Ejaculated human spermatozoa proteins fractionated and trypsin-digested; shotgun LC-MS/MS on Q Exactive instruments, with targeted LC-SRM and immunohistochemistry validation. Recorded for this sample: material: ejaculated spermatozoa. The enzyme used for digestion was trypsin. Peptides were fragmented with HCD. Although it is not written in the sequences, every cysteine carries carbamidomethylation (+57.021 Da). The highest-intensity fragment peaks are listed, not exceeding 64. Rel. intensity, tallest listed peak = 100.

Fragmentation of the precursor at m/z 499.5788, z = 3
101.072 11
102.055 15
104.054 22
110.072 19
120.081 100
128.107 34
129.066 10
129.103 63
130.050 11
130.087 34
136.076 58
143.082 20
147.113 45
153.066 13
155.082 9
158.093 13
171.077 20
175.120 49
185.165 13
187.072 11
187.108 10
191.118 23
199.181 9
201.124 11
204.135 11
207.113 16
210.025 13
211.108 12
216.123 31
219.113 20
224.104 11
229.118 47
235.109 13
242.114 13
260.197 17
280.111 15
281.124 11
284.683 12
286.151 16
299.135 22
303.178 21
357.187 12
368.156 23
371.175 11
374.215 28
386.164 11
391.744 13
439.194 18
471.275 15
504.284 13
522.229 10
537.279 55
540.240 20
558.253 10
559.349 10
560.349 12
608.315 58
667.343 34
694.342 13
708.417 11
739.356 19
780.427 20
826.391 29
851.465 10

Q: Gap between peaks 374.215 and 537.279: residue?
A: Difference 163.064, in line with tyrosine (Y) (residue mass 163.063).

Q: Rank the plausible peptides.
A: (ac)-AGAGSATLSMAYAGAR (confidence 99%)

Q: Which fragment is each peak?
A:
int. GA-CO	101.072
immonium M	104.054
int. GA	129.066
immonium Y	136.076
a2	143.082
b2-H2O	153.066
y1-NH3	158.093
b2	171.077
y1	175.120
int. LS	201.124
int. AY-CO	207.113
b3-H2O	224.104
int. AY	235.109
b3	242.114
b4-H2O	281.124
y3-NH3	286.151
b4	299.135
y3	303.178
y4-NH3	357.187
b5-H2O	368.156
y4	374.215
b5	386.164
b6-H2O	439.194
y5	537.279
b7-H2O	540.240
b7	558.253
y6	608.315
y7	739.356
y8	826.391

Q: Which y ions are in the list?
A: y1, y3, y4, y5, y6, y7 and y8.

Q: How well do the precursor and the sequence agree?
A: m/z (calc) = 499.5769; error = +3.8 ppm.

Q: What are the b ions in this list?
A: b2, b3, b4, b5 and b7.

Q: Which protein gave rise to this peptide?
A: Malate dehydrogenase, mitochondrial (MDH2, P40926), residues 242 to 257.